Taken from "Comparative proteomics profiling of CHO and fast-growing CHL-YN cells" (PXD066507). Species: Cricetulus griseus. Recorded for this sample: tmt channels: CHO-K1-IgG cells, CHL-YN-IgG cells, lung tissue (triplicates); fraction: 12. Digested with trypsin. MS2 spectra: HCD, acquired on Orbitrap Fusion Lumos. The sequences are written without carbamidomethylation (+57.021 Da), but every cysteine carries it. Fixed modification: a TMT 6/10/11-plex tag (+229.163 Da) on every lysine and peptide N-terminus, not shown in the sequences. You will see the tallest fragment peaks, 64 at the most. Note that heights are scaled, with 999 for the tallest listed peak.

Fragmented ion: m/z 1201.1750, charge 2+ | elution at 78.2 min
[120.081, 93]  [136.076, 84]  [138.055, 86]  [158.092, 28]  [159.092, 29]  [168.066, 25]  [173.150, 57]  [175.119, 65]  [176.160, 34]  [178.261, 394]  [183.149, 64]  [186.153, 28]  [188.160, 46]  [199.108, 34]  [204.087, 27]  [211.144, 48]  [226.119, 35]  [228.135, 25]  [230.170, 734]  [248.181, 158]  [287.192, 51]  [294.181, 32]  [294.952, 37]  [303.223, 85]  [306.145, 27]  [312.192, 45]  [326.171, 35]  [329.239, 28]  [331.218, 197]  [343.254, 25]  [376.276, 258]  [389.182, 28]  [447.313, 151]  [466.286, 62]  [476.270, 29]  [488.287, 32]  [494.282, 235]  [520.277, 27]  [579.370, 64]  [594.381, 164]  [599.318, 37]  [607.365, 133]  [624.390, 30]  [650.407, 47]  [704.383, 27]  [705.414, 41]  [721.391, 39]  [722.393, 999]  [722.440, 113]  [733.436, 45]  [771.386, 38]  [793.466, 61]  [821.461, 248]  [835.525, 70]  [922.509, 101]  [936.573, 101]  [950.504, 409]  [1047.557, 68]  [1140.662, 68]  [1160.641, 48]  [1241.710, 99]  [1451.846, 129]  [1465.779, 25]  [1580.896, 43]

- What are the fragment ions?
  376.276 (y1 +K); 447.313 (y2 +A); 594.381 (y3 +F); 722.440 (y4 +Q); 835.525 (y5 +L); 936.573 (y6 +T); 1140.662 (y8 +GF); 1241.710 (y9 +T); 1451.846 (y11 +PI); 1580.896 (y12 +E); 331.218 (b1 +T); 494.282 (b2 +Y); 607.365 (b3 +L); 722.393 (b4 +D); 821.461 (b5 +V); 950.504 (b6 +E); 1047.557 (b7 +P); 1160.641 (b8 +I); 1465.779 (b11 +TGF); 705.414 (y4-NH3); 476.270 (b2-H2O); 704.383 (b4-H2O); 303.223 (a1); 466.286 (a2); 579.370 (a3); 793.466 (a5); 922.509 (a6); 183.149 (PI-CO internal); 211.144 (PI internal); 294.181 (PIT-H2O internal); 306.145 (TGF internal); 312.192 (PIT internal); 326.171 (VEP internal); 120.081 (imm. F); 136.076 (imm. Y); 230.170 (tag ion)

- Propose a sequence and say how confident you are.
  - TYLDVEPITGFTLQFAK, very high, 99%

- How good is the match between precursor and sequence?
  Using the theoretical m/z of 1201.1746, one obtains an error of +0.3 ppm.

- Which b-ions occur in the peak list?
  b1, b2, b3, b4, b5, b6, b7, b8 and b11.

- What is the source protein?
  Platelet glycoprotein 4 (Cd36, A0A061IQI3), residues 369 to 385; number of other genes with the same peptide: 2.

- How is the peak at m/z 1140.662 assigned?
  The peak at m/z 1140.662 is y8: the last 8 residues (GFTLQFAK), charge 1+.